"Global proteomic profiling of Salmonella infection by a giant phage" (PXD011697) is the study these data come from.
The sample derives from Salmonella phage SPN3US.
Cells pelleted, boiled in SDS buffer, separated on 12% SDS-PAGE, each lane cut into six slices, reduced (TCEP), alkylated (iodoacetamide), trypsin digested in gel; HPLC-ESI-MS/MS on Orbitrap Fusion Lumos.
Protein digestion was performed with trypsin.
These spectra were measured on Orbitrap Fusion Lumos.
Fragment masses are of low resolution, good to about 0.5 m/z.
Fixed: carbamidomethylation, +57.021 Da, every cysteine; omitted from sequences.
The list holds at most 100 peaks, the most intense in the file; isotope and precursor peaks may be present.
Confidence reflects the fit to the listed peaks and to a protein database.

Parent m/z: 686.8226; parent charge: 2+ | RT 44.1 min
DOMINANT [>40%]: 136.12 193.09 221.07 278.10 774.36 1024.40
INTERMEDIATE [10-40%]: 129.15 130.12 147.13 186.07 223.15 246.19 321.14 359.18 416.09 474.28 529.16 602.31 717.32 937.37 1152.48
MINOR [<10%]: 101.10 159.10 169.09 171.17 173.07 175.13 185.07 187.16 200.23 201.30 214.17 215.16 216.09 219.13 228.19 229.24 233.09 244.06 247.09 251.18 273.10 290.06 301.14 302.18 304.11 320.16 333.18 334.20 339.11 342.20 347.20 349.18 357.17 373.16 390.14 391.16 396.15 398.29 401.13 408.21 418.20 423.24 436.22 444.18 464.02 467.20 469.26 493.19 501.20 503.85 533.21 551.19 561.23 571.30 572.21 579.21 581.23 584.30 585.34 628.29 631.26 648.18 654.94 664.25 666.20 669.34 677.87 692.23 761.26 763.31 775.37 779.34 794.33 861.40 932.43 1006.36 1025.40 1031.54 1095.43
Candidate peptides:
1. GYGASYGDQDIVK	99%
PTMs: none | Monoisotopic mass: 1371.6307 Da | Error: -0.0 ppm | Intensity explained: 63% | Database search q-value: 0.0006 | Precursor neutral mass: 1371.631 Da | Cleavage: one end was not made by the enzyme | Order not shown by the fragments: G1-Y2
Assignments:
  129.15 y1-H2O
  136.12 immonium Y
  147.13 y1
  193.09 a2
  221.07 b2
  228.19 y2-H2O
  246.19 y2
  278.10 b3
  321.14 a4
  342.20 y3-NH3
  349.18 b4
  359.18 y3
  408.21 a5
  418.20 b5-H2O
  436.22 b5
  474.28 y4
  581.23 b6-H2O
  584.30 y5-H2O
  585.34 y5-NH3
  602.31 y5
  677.87 precursor-H2O(2+)
  717.32 y6
  774.36 y7
  775.37 y7+i
  937.37 y8
  1006.36 y9-H2O
  1024.40 y9
  1025.40 y9+i
  1095.43 y10
  1152.48 y11